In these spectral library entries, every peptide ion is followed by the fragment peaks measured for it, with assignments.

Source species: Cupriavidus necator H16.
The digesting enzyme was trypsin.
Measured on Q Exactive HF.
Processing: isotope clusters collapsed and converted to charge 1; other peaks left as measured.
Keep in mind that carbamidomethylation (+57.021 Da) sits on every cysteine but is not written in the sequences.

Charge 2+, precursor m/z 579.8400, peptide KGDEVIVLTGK
101.108 = 6 a1
112.077 = 4
129.102 = 100 y1-18
130.086 = 24 y1-17
130.096 = 3
130.404 = 4
141.103 = 8
143.639 = 4
147.113 = 36 y1
169.097 = 5 b2-17
170.855 = 4
173.056 = 4 int(GD)
185.165 = 6 int(VI-28)
186.124 = 18 b2
204.134 = 59 y2
210.957 = 19
213.161 = 6 int(VI)
229.118 = 4 int(EV)
283.141 = 4 b3-18
287.171 = 6 y3-18
301.152 = 6 b3
302.098 = 5 int(GDE)
305.211 = 3
305.221 = 4
305.252 = 8
401.169 = 10 int(GDEV)
414.078 = 4
418.265 = 18 y4
457.229 = 4 int(DEVI)
501.269 = 6 a5
514.248 = 5
517.339 = 9 y5
529.262 = 9 b5
566.108 = 5
613.320 = 5
625.312 = 5 b6-17
630.421 = 6 y6
642.346 = 14 b6
713.423 = 5 a7
727.264 = 4
741.417 = 16 b7
854.512 = 5 b8
1030.572 = 12 y10
Certainty: 99%